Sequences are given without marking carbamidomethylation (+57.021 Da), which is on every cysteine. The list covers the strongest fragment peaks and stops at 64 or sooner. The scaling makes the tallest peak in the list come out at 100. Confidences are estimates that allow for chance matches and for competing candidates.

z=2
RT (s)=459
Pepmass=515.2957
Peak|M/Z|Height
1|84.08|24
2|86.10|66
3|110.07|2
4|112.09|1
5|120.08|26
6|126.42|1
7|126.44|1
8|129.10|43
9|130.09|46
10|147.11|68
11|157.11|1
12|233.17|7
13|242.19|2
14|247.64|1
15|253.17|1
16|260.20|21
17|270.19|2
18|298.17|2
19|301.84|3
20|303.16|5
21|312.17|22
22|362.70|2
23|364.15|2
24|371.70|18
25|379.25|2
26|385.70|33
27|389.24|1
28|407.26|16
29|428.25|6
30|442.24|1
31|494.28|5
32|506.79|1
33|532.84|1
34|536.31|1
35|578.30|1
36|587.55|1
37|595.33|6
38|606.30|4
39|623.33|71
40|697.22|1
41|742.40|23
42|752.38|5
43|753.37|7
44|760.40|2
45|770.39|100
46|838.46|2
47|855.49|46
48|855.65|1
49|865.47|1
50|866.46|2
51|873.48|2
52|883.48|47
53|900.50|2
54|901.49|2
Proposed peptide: RLHSEFIK [0.95]
Mods: none
Formula: C47H76N14O12
Calculated mass: 1028.5767 Da
Intensity explained: 91%
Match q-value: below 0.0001
Measured neutral mass: 1028.577 Da
Order taken from the database: H3-S4
What each peak is: 770.39 (b6), 623.33 (b5), 147.11 (y1), 86.10 (Imm-L/I), 883.48 (b7), 855.49 (a7), 130.09 (y1-NH3), 129.10 (y1-H2O), 385.70 (b6(2+)), 120.08 (Imm-F), 84.08 (Imm-K-NH3), 742.40 (a6), 312.17 (b5(2+)), 260.20 (y2), 753.37 (b6-NH3), 595.33 (a5), 752.38 (b6-H2O), 303.16 (b5-H2O(2+)), 494.28 (b4), 606.30 (b5-NH3), 364.15 (SEF internal), 873.48 (y7), 270.19 (b2), 110.07 (Imm-H), 379.25 (a3), 760.40 (y6), 866.46 (b7-NH3), 506.79 (parent-NH3(2+)), 253.17 (b2-NH3), 112.09 (Imm-R-NH3), 865.47 (b7-H2O), 442.24 (b7(2+)), 247.64 (b4(2+)), 389.24 (b3-H2O), 536.31 (y4)

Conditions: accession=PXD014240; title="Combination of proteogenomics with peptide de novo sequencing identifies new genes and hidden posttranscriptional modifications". Species sampled: Sordaria macrospora. The sample: strain: R19027 (wild type); genotype: wild type; genome: PRJNA391581; material: mycelium; time: 7 days; medium: BMM liquid medium; method: trypsin digestion, pH 8. The digesting enzyme was trypsin.